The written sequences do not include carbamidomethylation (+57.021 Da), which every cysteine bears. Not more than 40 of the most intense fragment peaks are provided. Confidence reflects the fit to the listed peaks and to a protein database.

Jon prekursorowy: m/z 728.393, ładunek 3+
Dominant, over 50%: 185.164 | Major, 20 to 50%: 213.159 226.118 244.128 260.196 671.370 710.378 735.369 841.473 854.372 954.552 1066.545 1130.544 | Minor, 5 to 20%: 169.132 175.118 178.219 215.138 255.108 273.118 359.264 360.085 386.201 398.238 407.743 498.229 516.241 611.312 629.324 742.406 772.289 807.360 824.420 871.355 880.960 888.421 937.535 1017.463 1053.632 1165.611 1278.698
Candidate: LVDKGNTILVIEH(+15.99)NM(+15.99)DVIK
Confidence in the match: 0.90
PTMs: oxidation on H13 and oxidation on M15
Chemical formula: C95H163N25O31S
Explained intensity: 68%
Cleavages seen: 9 of 18
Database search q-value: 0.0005
Protein match: UvrABC system protein A (Fjoh_4509, A5FBB4)
Residues: 880-898
Species: Flavobacterium johnsoniae
Interpreted peaks:
m/z 185.164: a2
m/z 213.159: b2
m/z 215.138: internal-TI
m/z 244.128: internal-DK
m/z 255.108: internal-GNT-H2O
m/z 260.196: y2
m/z 273.118: internal-GNT
m/z 359.264: y3
m/z 386.201: internal-GNTI
m/z 671.370: y6-CH4SO
m/z 710.378: b7-H2O
m/z 735.369: y6
m/z 824.420: y7-CH4SO
m/z 841.473: b8
m/z 888.421: y7
m/z 937.535: b9-NH3
m/z 954.552: b9
m/z 1017.463: y8
m/z 1053.632: b10
m/z 1066.545: y9-CH4SO
m/z 1130.544: y9
m/z 1165.611: y10-CH4SO
m/z 1278.698: y11-CH4SO

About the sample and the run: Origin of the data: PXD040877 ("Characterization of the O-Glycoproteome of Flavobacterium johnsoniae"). Organism(s): Flavobacterium johnsoniae UW101. Experimental condition: strain: UW101; material: soluble fraction; extract: SDS-PAGE gel bands, trypsin digest. The proteins had been digested by trypsin. MS instrument: Orbitrap Fusion Lumos.